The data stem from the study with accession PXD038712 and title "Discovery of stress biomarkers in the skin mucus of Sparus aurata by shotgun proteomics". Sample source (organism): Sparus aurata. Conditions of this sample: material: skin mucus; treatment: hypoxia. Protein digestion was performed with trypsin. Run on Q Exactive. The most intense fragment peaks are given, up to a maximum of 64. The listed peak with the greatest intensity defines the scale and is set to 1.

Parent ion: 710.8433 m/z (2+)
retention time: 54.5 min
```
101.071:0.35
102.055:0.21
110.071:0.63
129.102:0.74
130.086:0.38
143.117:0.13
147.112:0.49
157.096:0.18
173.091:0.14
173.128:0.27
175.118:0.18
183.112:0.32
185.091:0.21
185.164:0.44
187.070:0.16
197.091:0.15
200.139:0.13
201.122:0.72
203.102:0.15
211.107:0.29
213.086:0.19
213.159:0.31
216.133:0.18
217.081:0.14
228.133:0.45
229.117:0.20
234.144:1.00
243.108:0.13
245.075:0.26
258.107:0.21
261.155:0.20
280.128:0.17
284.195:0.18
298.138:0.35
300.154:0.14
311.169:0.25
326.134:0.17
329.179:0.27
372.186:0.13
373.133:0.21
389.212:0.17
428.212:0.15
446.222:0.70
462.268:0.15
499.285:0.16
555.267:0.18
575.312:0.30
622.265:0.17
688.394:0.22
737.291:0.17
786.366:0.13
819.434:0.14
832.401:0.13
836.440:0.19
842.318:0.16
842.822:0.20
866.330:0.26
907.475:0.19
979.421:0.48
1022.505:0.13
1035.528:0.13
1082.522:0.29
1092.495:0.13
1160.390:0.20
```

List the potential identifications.
LNTILEDSGDDTK, probability 0.99

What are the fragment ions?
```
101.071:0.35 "?"
102.055:0.21 "E immonium"
110.071:0.63 "?"
129.102:0.74 "y1-H2O"
130.086:0.38 "y1-NH3"
143.117:0.13 "?"
147.112:0.49 "y1"
157.096:0.18 "?"
173.091:0.14 "?"
173.128:0.27 "?"
175.118:0.18 "?"
183.112:0.32 "?"
185.091:0.21 "?"
185.164:0.44 "?"
187.070:0.16 "?"
197.091:0.15 "?"
200.139:0.13 "a2"
201.122:0.72 "?"
203.102:0.15 "?"
211.107:0.29 "b2-NH3"
213.086:0.19 "?"
213.159:0.31 "?"
216.133:0.18 "?"
217.081:0.14 "?"
228.133:0.45 "b2"
229.117:0.20 "?"
234.144:1.00 "?"
243.108:0.13 "?"
245.075:0.26 "?"
258.107:0.21 "?"
261.155:0.20 "?"
280.128:0.17 "?"
284.195:0.18 "?"
298.138:0.35 "?"
300.154:0.14 "?"
311.169:0.25 "b3-H2O"
326.134:0.17 "?"
329.179:0.27 "b3"
372.186:0.13 "?"
373.133:0.21 "?"
389.212:0.17 "?"
428.212:0.15 "?"
446.222:0.70 "?"
462.268:0.15 "?"
499.285:0.16 "?"
555.267:0.18 "?"
575.312:0.30 "?"
622.265:0.17 "y6"
688.394:0.22 "?"
737.291:0.17 "y7"
786.366:0.13 "?"
819.434:0.14 "?"
832.401:0.13 "?"
836.440:0.19 "?"
842.318:0.16 "?"
842.822:0.20 "?"
866.330:0.26 "y8"
907.475:0.19 "?"
979.421:0.48 "y9"
1022.505:0.13 "?"
1035.528:0.13 "?"
1082.522:0.29 "?"
1092.495:0.13 "y10"
1160.390:0.20 "?"
```

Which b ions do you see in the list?
b2 and b3.

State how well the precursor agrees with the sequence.
Error in ppm: -0.6 (calculated m/z 710.8437).

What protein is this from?
Epiplakin 1 (EPPK1, A0A671YTV5), residues 118 to 130.